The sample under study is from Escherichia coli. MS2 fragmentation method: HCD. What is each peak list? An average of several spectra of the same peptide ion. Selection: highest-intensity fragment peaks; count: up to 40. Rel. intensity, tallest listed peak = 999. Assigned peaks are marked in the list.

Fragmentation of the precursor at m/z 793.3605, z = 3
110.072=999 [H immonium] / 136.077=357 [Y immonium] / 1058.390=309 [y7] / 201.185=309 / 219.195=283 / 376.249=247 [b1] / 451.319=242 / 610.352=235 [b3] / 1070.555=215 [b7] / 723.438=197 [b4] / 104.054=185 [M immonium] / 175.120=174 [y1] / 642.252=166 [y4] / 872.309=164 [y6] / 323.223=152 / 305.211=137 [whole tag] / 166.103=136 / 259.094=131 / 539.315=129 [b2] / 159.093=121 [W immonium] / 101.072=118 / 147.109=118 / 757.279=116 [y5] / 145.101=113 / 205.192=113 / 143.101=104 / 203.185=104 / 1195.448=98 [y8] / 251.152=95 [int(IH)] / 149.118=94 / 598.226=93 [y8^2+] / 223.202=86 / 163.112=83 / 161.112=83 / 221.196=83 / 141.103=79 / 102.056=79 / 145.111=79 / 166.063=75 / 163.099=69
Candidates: {"(+304.21)-AYALMTDIHWDDC(+57.02)FC(+57.02)R": "99%"}
Mods: an iTRAQ 8-plex tag on the N-terminus, carbamidomethylation on C13 and carbamidomethylation on C15; Elemental formula: C97[13C]7H152N27[15N]O30S3; Monoisotopic mass: 2377.0596 Da; Explained intensity: 60%; Bonds covered: 11 of 15; Protein: Phosphoribosylamine--glycine ligase (purD, P15640); Residues: 401-416; Protein's organism: Escherichia coli